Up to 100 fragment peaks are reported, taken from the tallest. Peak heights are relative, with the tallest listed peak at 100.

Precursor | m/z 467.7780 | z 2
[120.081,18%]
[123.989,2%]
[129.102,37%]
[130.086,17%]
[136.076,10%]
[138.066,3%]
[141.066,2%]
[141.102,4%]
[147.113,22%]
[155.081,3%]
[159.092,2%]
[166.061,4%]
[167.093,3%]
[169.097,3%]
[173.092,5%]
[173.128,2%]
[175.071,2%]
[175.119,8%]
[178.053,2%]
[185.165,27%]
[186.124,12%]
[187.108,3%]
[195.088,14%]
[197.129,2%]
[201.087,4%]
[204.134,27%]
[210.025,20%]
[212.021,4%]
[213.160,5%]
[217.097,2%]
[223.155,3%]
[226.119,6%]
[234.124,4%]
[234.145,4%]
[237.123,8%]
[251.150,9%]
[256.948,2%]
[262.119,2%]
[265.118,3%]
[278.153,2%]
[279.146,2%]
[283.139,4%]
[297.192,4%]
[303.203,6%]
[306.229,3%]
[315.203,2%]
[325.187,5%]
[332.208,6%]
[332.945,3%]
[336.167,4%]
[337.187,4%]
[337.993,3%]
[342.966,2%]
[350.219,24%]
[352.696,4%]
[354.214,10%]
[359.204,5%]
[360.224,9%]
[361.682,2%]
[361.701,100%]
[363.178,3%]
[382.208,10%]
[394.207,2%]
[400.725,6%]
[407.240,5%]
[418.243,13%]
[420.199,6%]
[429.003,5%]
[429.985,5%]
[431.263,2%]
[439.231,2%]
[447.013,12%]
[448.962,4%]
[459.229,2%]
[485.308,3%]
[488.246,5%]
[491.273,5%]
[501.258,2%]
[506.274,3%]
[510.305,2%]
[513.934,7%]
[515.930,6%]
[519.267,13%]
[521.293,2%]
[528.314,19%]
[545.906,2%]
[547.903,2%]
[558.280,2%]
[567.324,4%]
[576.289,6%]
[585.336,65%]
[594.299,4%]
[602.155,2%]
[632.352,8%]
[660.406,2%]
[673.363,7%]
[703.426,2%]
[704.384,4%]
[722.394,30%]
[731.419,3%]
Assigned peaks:
| m/z | ion |
|---|---|
| 129.102 | y1-H2O |
| 130.086 | y1-NH3 |
| 141.102 | internal PA-CO |
| 147.113 | y1 |
| 155.081 | internal GP |
| 167.093 | internal HG-CO |
| 169.097 | internal PA |
| 185.165 | a2 |
| 186.124 | y2-H2O |
| 187.108 | y2-NH3 |
| 195.088 | internal HG |
| 204.134 | y2 |
| 213.160 | b2 |
| 223.155 | internal LH-CO |
| 226.119 | internal GPA |
| 251.150 | internal LH |
| 283.139 | internal GPAG |
| 303.203 | y3 |
| 325.187 | internal PAGV |
| 332.208 | b3-H2O |
| 350.219 | b3 |
| 360.224 | y4 |
| 361.701 | y8²⁺ |
| 363.178 | internal HGPA |
| 382.208 | internal PAGVG |
| 407.240 | b4 |
| 418.243 | y9²⁺ |
| 431.263 | y5 |
| 528.314 | y6 |
| 585.336 | y7 |
| 632.352 | b7 |
| 703.426 | a8 |
| 722.394 | y8 |
| 731.419 | b8 |
Rank 1: VLHGPAGVGK
Match confidence: 0.99
Mods: none
Precursor mass error: +2.0 ppm
Matched intensity: 64%
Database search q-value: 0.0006
Protein's organism: Homo sapiens
Peptide ends: one end was not made by the enzyme

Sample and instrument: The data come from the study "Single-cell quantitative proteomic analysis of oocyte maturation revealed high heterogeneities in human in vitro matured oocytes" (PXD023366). The material is from Homo sapiens. The sample: material: oocyte (single cell); time: germinal vesicle stage; treatment: none (immature). The proteins underwent trypsin digestion. Fragmentation was carried out by HCD, with Q Exactive HF as the instrument.